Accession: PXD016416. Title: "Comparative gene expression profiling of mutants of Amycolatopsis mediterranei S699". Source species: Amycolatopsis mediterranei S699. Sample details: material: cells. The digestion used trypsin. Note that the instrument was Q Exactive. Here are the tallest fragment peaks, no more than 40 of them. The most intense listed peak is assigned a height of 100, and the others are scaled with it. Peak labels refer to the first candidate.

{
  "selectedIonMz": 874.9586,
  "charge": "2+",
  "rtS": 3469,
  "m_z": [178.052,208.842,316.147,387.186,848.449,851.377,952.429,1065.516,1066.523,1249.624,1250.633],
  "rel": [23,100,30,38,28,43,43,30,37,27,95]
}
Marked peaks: y7 851.377, y8 952.429, y9 1065.516, y11 1249.624, b3 316.147, b4 387.186, y9 isotope 1066.523
Hits:
- TDVAIALLTGFDDLER (0.90)
Mods: none | Calculated monoisotopic mass: 1747.8992 Da | Matched intensity: 50% | Cleavages seen: 6 of 15 | Protein: biotin--[biotin carboxyl-carrier protein] ligase (RAM_04955, A0A9R0NRS6) | Residues: 173-188 | Measured neutral mass: 1747.903 Da